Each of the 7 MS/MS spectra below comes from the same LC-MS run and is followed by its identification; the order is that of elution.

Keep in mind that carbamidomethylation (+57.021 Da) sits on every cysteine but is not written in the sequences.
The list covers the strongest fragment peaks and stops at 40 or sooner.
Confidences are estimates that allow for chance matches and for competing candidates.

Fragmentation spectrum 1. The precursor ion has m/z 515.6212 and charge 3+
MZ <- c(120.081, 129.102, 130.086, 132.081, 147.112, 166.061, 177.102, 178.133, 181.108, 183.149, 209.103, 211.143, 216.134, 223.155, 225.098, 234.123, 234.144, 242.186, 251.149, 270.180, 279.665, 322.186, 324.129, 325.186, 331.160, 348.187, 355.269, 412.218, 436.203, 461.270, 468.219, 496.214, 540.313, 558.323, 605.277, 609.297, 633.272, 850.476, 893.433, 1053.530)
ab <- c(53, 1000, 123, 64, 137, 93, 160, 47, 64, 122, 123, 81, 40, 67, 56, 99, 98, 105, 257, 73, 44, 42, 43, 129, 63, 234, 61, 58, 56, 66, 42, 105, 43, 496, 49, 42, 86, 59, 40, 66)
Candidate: LKLHADTAHPINSK - secure
Formula: C68H113N21O20
Calculated monoisotopic mass: 1543.8471 Da
Precursor error: -3.4 ppm
Backbone bonds with an ion: 9 of 13
Taxon: Kuenenia stuttgartiensis
Observed mass: 1543.842 Da
Fragment ions:
147.112 → y1 +K
234.144 → y2 +S
348.187 → y3 +N
461.270 → y4 +I
558.323 → y5 +P
279.665 → y5^2
1053.530 → y10
242.186 → b2 +LK
355.269 → b3 +L
850.476 → b8
129.102 → y1-H2O
130.086 → y1-NH3
216.134 → y2-H2O
331.160 → y3-NH3
540.313 → y5-H2O
322.186 → int(LHA)
324.129 → int(HAD)
325.186 → int(PIN)
412.218 → int(PINS)

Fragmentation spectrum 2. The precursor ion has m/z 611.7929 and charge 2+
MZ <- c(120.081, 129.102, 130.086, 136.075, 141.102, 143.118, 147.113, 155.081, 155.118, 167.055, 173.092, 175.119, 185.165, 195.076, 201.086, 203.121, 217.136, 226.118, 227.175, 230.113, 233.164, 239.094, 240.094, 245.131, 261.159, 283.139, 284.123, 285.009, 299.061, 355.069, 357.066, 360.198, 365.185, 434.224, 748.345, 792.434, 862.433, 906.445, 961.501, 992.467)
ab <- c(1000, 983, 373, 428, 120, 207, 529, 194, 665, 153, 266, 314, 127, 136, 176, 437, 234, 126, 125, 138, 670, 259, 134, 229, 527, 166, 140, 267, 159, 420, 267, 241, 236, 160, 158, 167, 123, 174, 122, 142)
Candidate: VMDYKEYFK - probable
Formula: C58H83N11O16S
Calculated monoisotopic mass: 1221.5740 Da
Precursor error: -2.2 ppm
Backbone bonds with an ion: 2 of 8
Taxon: Kuenenia stuttgartiensis
Observed mass: 1221.571 Da
Fragment ions:
147.113 → y1 +K
992.467 → y7
129.102 → y1-H2O
130.086 → y1-NH3
748.345 → b6-H2O
203.121 → a2
120.081 → imm F
136.075 → imm Y

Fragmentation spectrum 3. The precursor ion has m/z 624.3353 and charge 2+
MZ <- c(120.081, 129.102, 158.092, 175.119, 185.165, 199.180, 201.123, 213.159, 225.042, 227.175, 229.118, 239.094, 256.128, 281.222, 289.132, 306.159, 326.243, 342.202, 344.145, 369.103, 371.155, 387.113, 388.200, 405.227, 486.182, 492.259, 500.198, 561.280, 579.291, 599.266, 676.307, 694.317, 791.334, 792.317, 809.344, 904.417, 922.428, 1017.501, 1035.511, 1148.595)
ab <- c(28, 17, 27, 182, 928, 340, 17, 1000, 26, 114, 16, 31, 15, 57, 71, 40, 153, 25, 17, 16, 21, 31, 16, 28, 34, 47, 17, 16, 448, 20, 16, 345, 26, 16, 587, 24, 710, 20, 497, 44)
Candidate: VLIIDDSSVMR - secure
Formula: C53H94N14O18S
Calculated monoisotopic mass: 1246.6591 Da
Precursor error: -2.5 ppm
Backbone bonds with an ion: 10 of 10
Taxon: Kuenenia stuttgartiensis
Observed mass: 1246.656 Da
Fragment ions:
175.119 → y1 +R
306.159 → y2 +M
405.227 → y3 +V
492.259 → y4 +S
579.291 → y5 +S
694.317 → y6 +D
809.344 → y7 +D
922.428 → y8 +I
1035.511 → y9 +I
1148.595 → y10 +L
213.159 → b2 +VL
326.243 → b3 +I
158.092 → y1-NH3
289.132 → y2-NH3
388.200 → y3-NH3
561.280 → y5-H2O
676.307 → y6-H2O
791.334 → y7-H2O
792.317 → y7-NH3
904.417 → y8-H2O
1017.501 → y9-H2O
185.165 → a2
199.180 → int(LI-CO)
201.123 → int(ID-CO)
227.175 → int(LI)
229.118 → int(ID)
342.202 → int(IID)
344.145 → int(IDD)

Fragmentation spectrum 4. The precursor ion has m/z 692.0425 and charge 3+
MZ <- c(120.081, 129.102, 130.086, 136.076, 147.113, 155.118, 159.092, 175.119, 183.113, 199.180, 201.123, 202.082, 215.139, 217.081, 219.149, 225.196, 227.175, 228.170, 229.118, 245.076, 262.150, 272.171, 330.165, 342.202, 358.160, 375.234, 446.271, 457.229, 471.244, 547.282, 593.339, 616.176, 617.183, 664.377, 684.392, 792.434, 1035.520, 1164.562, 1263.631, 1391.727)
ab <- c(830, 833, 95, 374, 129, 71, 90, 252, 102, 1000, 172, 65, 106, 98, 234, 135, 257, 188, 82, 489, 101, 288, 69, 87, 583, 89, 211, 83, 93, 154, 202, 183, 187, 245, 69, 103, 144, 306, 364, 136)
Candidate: IIDEIVKVENEQAFALSR - secure
Formula: C92H152N24O30
Calculated monoisotopic mass: 2073.1106 Da
Precursor error: -2.4 ppm
Backbone bonds with an ion: 14 of 17
Taxon: Kuenenia stuttgartiensis
Observed mass: 2073.106 Da
Fragment ions:
175.119 → y1 +R
262.150 → y2 +S
375.234 → y3 +L
446.271 → y4 +A
593.339 → y5 +F
664.377 → y6 +A
792.434 → y7 +Q
1035.520 → y9 +NE
1164.562 → y10 +E
1263.631 → y11 +V
1391.727 → y12 +K
227.175 → b2 +II
342.202 → b3 +D
471.244 → b4 +E
199.180 → a2
183.113 → int(LS-H2O)
201.123 → int(LS)
217.081 → int(DE-CO)
228.170 → int(VK)
229.118 → int(ID)
245.076 → int(DE)
358.160 → int(IDE)
457.229 → int(DEIV)
120.081 → imm F

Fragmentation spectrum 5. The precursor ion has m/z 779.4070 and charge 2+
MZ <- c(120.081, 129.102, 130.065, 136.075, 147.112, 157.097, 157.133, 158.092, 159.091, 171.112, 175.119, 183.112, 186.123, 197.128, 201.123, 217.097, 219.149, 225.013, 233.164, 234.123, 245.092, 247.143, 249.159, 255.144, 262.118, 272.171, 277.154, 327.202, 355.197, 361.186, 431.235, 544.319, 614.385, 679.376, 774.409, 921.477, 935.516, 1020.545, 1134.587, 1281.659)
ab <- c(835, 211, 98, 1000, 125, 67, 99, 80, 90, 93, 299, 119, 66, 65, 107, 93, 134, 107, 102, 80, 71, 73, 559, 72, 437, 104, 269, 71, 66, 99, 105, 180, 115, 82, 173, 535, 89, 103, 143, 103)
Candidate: YLFNVFTELQQR - secure
Formula: C73H108N18O20
Calculated monoisotopic mass: 1556.7987 Da
Precursor error: +0.5 ppm
Backbone bonds with an ion: 8 of 11
Taxon: Kuenenia stuttgartiensis
Observed mass: 1556.799 Da
Fragment ions:
175.119 → y1 +R
431.235 → y3 +QQ
544.319 → y4 +L
774.409 → y6 +TE
921.477 → y7 +F
1020.545 → y8 +V
1134.587 → y9 +N
1281.659 → y10 +F
277.154 → b2 +YL
158.092 → y1-NH3
249.159 → a2
219.149 → int(VF-CO)
234.123 → int(FN-CO)
247.143 → int(VF)
262.118 → int(FN)
361.186 → int(FNV)
120.081 → imm F
136.075 → imm Y

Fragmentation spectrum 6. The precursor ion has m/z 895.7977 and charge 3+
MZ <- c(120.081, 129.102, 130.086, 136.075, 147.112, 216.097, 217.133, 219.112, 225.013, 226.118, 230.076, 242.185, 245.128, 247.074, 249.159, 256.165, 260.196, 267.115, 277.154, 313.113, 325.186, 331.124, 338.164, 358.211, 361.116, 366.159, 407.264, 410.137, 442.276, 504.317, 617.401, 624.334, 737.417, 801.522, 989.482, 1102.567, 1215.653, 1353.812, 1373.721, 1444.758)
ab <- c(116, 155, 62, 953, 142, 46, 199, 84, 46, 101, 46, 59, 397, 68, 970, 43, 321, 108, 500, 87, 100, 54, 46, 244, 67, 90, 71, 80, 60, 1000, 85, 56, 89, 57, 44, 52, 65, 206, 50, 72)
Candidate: LYMDNTAGTPMHPQVIDAIIPFLK - probable
Formula: C123H193N29O34S2
Calculated monoisotopic mass: 2684.3706 Da
Precursor error: +0.2 ppm
Backbone bonds with an ion: 8 of 23
Taxon: Kuenenia stuttgartiensis
Observed mass: 2684.371 Da
Fragment ions:
147.112 → y1 +K
260.196 → y2 +L
407.264 → y3 +F
504.317 → y4 +P
617.401 → y5 +I
801.522 → y7 +AI
1353.812 → y12
277.154 → b2 +LY
129.102 → y1-H2O
130.086 → y1-NH3
242.185 → y2-H2O
249.159 → a2
216.097 → int(NT)
217.133 → int(PF-CO)
226.118 → int(PQ)
230.076 → int(DN)
245.128 → int(PF)
247.074 → int(MD)
313.113 → int(DNT-H2O)
325.186 → int(PQV)
331.124 → int(DNT)
358.211 → int(IPF)
361.116 → int(MDN)
366.159 → int(PMH)
410.137 → int(YMD)
624.334 → int(PQVIDA)
120.081 → imm F
136.075 → imm Y

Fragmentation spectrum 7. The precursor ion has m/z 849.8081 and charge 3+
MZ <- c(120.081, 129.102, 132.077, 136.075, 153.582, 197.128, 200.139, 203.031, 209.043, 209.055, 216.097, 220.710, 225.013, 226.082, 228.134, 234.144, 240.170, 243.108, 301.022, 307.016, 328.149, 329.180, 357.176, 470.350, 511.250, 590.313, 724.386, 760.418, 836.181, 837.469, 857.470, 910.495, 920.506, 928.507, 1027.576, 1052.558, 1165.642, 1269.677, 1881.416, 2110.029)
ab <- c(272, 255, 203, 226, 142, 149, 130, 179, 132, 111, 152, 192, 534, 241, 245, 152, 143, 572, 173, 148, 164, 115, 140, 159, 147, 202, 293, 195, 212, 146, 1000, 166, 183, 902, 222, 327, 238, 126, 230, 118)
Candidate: VPSPTEILTNLINQVAPGINELSK - secure
Formula: C113H191N29O37
Calculated monoisotopic mass: 2546.3956 Da
Precursor error: +2.7 ppm
Backbone bonds with an ion: 12 of 23
Taxon: Kuenenia stuttgartiensis
Observed mass: 2546.402 Da
Fragment ions:
234.144 → y2 +SK
590.313 → y5 +NEL
760.418 → y7 +GI
857.470 → y8 +P
928.507 → y9 +A
1027.576 → y10 +V
1269.677 → y12 +NQ
197.128 → b2 +VP
724.386 → b7
837.469 → b8 +L
1052.558 → b10 +TN
1165.642 → b11 +L
129.102 → y1-H2O
910.495 → y9-H2O
920.506 → b9-H2O
200.139 → int(NL-CO)
216.097 → int(TN)
228.134 → int(NL)
243.108 → int(NQ)
328.149 → int(PTE)
329.180 → int(LTN)
357.176 → int(INE)
511.250 → int(PGINE)

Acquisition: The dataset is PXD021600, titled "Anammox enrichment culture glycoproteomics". The study covers Candidatus Kuenenia stuttgartensis and Candidatus Brocadia sapporoensis. Experimental condition: material: enrichment culture biomass. Enzymatic digestion was performed using trypsin. Spectra were recorded on Q Exactive using HCD fragmentation.